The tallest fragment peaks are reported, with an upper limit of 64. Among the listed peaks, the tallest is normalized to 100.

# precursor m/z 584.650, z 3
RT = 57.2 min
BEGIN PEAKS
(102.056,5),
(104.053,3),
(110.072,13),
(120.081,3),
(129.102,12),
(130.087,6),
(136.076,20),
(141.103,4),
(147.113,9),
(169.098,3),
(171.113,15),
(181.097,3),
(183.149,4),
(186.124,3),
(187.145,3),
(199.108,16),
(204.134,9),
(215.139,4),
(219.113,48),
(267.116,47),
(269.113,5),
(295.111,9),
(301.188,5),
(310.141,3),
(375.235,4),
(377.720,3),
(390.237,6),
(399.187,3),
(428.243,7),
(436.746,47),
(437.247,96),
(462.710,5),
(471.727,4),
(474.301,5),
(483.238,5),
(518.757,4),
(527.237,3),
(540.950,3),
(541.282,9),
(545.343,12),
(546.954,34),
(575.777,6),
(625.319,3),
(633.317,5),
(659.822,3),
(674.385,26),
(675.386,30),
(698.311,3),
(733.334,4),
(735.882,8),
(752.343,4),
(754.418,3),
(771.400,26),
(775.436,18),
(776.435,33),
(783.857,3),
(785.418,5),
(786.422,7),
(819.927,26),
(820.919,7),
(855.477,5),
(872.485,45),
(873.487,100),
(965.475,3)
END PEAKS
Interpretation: IPALRGPEEDANVSVGK (confidence 0.90)
PTMs: none; Molecular formula: C75H126N22O26; Calculated mass: 1750.9214 Da; Intensity explained: 20%; Measured neutral mass: 1750.928 Da; Order taken from the database: L4-D10, A11-V13, S14-V15
Peak labels: 102.056 (imm(E)), 129.102 (y1-H2O), 130.087 (y1-NH3), 147.113 (y1), 183.149 (a2), 186.124 (y2-H2O), 204.134 (y2), 390.237 (y4), 546.954 (y16³⁺), 674.385 (y7), 735.882 (y14²⁺), 771.400 (y15²⁺), 819.927 (y16²⁺)

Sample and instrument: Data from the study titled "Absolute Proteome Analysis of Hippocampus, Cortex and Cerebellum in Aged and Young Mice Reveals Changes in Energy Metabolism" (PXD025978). The sample originates from Mus musculus. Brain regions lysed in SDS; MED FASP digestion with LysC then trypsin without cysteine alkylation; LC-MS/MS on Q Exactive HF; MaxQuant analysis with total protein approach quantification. The sample: strain: C57BL/10J; extract: SDS lysate, MED FASP LysC and trypsin digest. Proteins were proteolysed with trypsin. Recorded with HCD fragmentation (instrument: Q Exactive HF).